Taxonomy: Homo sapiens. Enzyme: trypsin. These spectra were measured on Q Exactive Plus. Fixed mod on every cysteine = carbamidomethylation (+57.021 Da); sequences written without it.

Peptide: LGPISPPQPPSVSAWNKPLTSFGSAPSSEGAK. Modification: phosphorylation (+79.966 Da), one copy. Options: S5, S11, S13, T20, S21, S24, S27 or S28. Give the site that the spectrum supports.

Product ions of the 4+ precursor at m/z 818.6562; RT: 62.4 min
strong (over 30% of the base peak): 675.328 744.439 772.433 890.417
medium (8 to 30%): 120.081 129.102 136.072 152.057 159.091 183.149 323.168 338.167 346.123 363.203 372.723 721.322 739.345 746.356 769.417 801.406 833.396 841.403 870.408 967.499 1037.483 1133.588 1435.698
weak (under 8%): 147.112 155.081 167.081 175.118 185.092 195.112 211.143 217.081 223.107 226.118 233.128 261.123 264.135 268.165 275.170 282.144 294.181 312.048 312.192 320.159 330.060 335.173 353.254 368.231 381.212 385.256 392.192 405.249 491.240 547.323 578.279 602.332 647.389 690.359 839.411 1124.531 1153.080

The modification is assigned to S5: LGPIS[+79.9663]PPQPPSVSAWNKPLTSFGSAPSSEGAK. The signal assigned to y24+++ at 801.406, b8+ at 870.408 and y23++ at 1153.080 is compatible with S5 and not with S11. y24+++ at 801.406, b8+ at 870.408 and y23++ at 1153.080 will fit S5 but will not fit S13. The fragment evidence, y24+++ at 801.406, y17++ at 839.411 and y15+ at 1435.698, agrees with S5 but not with T20.

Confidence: 0.98
Fragment matches: {"147.112": "y1+", "275.170": "y3+", "491.240": "y5+", "578.279": "y6+", "675.328": "y7+", "338.167": "y7++", "746.356": "y8+", "833.396": "y9+", "890.417": "y10+", "1037.483": "y11+", "1124.531": "y12+", "1435.698": "y15+", "839.411": "y17++", "1153.080": "y23++", "801.406": "y24+++", "268.165": "b3+", "870.408": "b8+", "129.102": "y1-H2O+", "547.323": "b6-H3PO4+", "772.433": "b8-H3PO4+", "155.081": "GP internal", "167.081": "PS-H2O internal", "183.149": "PI-CO internal", "185.092": "PS internal", "195.112": "PP internal", "211.143": "PI internal", "217.081": "SE internal", "226.118": "PQ internal", "264.135": "PPS-H2O internal", "282.144": "PPS internal", "294.181": "PLT-H2O internal", "312.192": "PLT internal", "323.168": "PPQ internal", "381.212": "PPSV internal", "120.081": "Imm-F", "159.091": "Imm-W"}